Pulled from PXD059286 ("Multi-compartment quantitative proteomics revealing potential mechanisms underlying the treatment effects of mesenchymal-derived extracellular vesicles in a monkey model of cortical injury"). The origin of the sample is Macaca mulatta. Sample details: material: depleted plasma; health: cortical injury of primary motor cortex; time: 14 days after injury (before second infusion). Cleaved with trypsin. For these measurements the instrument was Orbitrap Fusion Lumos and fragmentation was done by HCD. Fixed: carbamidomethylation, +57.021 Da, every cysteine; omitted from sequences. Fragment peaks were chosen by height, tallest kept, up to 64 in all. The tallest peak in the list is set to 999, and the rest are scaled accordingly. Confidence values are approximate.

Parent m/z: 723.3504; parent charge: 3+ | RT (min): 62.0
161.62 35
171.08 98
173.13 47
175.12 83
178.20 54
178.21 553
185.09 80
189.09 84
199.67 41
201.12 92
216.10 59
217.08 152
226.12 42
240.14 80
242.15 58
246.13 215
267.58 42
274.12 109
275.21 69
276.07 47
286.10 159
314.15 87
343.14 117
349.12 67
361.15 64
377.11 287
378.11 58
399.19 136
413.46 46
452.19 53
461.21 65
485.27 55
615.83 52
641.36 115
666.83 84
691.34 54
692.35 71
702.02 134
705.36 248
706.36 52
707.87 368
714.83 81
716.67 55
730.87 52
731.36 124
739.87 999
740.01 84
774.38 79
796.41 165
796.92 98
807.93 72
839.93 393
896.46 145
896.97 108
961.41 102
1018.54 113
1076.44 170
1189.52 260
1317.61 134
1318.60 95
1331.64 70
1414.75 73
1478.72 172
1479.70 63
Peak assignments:
  275.21 y2 +KK
  705.36 y6
  1018.54 y9 +NAK
  691.34 y12^2 +SFE
  739.87 y13^2 +P
  796.41 y14^2 +L
  839.93 y15^2 +S
  217.08 b2 +TD
  377.11 b3 +C
  641.36 y6-CH4SO
  707.87 y13-CH4SO^2
  730.87 y13-H2O^2
  731.36 y13-NH3^2
  807.93 y15-CH4SO^2
  189.09 a2
  349.12 a3
  702.02 precursor-CH4SO^3
  343.14 int CLS-H2O
  361.15 int CLS
  461.21 int PSFE
Sequence: TDCLSLPSFENAKPM(ox)GEKK
How sure: very strong
Alternative assignments: n/a
Elemental formula: C92H150N24O32S2; Monoisotopic mass: 2167.0289 Da; Bond coverage: 9 of 18; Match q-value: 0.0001; Order taken from the database: T1-D2, S8-E10, N11-K13, P14-E17
Further peaks fit a co-eluting peptide: KQLDEFSEYMR (2+, m/z 723.34): y1 175.12, b4 485.27, y7 961.41, y8 1076.44, y9 1189.52